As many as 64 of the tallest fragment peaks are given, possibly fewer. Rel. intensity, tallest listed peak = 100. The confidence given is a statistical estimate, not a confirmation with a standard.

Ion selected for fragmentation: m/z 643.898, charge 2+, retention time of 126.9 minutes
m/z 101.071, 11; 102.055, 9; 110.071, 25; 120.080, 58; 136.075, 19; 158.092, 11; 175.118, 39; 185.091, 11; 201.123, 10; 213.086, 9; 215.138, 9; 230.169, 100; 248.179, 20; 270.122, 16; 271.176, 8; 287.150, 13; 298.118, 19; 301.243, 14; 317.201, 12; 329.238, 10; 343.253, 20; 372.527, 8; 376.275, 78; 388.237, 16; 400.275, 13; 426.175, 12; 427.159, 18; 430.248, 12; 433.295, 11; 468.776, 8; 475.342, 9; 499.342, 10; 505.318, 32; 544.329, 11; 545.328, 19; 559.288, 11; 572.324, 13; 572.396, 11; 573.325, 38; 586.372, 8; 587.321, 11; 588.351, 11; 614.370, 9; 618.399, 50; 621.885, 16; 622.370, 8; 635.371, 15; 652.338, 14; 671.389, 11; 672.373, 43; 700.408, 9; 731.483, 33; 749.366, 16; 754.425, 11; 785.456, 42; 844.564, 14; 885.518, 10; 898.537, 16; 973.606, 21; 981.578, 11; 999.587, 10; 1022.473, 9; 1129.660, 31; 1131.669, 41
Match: (tmt)-AEELLLTIR
Match confidence: confident
Not ruled out: n/a
Modified residues: a TMT 6/10/11-plex tag on the N-terminus | Calculated mass: 1285.7808 Da | Matched intensity: 25% | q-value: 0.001 | Protein match: Caspase-6 (CASP6, A0ABI7Y3V9) | Position in protein: 110-118 | Species: Felis catus | Precursor neutral mass: 1285.781 Da | Stretches of unproven order: A1-E2
Labelled peaks:
m/z 101.071, 11 = unknown; 102.055, 9 = imm E; 110.071, 25 = unknown; 120.080, 58 = unknown; 136.075, 19 = unknown; 158.092, 11 = y1-NH3; 175.118, 39 = y1; 185.091, 11 = unknown; 201.123, 10 = unknown; 213.086, 9 = unknown; 215.138, 9 = unknown; 230.169, 100 = whole tag; 248.179, 20 = unknown; 270.122, 16 = unknown; 271.176, 8 = y2-NH3; 287.150, 13 = unknown; 298.118, 19 = unknown; 301.243, 14 = unknown; 317.201, 12 = unknown; 329.238, 10 = unknown; 343.253, 20 = unknown; 372.527, 8 = unknown; 376.275, 78 = unknown; 388.237, 16 = unknown; 400.275, 13 = unknown; 426.175, 12 = unknown; 427.159, 18 = unknown; 430.248, 12 = b2; 433.295, 11 = unknown; 468.776, 8 = unknown; 475.342, 9 = unknown; 499.342, 10 = unknown; 505.318, 32 = unknown; 544.329, 11 = unknown; 545.328, 19 = unknown; 559.288, 11 = b3; 572.324, 13 = unknown; 572.396, 11 = unknown; 573.325, 38 = unknown; 586.372, 8 = unknown; 587.321, 11 = unknown; 588.351, 11 = unknown; 614.370, 9 = unknown; 618.399, 50 = unknown; 621.885, 16 = unknown; 622.370, 8 = unknown; 635.371, 15 = unknown; 652.338, 14 = unknown; 671.389, 11 = unknown; 672.373, 43 = b4; 700.408, 9 = unknown; 731.483, 33 = unknown; 749.366, 16 = unknown; 754.425, 11 = unknown; 785.456, 42 = b5; 844.564, 14 = unknown; 885.518, 10 = unknown; 898.537, 16 = b6; 973.606, 21 = unknown; 981.578, 11 = b7-H2O; 999.587, 10 = b7; 1022.473, 9 = unknown; 1129.660, 31 = unknown; 1131.669, 41 = unknown

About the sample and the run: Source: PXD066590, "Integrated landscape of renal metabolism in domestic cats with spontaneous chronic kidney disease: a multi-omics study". Sample: Felis catus. Sample conditions: material: kidney cortex. Digestion: trypsin. Instrument: Orbitrap Fusion Lumos.